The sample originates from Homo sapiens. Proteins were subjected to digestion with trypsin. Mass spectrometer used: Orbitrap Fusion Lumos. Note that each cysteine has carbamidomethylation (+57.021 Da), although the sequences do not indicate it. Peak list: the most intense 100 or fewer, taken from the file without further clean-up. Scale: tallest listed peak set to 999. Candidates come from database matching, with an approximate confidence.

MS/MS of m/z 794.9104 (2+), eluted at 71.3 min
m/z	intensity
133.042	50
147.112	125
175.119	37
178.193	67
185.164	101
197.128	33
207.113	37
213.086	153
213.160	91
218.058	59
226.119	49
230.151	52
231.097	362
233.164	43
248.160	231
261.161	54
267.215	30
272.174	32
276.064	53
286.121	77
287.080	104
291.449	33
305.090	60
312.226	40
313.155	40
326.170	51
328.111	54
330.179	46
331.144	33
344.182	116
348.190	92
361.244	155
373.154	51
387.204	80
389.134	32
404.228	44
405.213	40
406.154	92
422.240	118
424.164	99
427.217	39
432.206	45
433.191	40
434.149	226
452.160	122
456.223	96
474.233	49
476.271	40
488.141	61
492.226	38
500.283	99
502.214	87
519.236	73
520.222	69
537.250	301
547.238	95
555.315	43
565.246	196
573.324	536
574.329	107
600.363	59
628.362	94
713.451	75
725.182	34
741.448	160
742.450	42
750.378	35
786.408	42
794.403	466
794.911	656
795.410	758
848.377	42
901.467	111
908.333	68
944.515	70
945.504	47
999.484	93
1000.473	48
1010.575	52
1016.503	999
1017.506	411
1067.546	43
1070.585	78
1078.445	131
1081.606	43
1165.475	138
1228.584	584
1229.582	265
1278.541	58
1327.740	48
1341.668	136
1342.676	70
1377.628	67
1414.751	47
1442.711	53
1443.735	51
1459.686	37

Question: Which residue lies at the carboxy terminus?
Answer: Lysine, symbol K.

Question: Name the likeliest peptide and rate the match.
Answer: RIMNLICDPDLTK
Assignment confidence: high, 99%
Other candidates: none in contention

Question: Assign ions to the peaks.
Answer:
133.042  Imm-C(cam)
147.112  y1
230.151  y2-H2O
248.160  y2
326.170  internal PDL
328.111  internal DPD
361.244  y3
387.204  internal LIC
427.217  internal PDLT
476.271  y4
488.141  internal CDPD
555.315  y5-H2O
573.324  y5
574.329  y5 13C
600.363  a5
628.362  b5
713.451  a6
741.448  b6
742.450  b6 13C
786.408  prec-NH3^2+
794.911  prec^2+
795.410  prec^2+ 13C
848.377  y7
901.467  b7
999.484  b8-NH3
1016.503  b8
1017.506  b8 13C
1228.584  b10
1229.582  b10 13C
1341.668  b11
1342.676  b11 13C
1442.711  b12

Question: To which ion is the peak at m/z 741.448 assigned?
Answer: It is b6 at m/z 741.448: the first 6 residues (RIMNLI), charge 1+.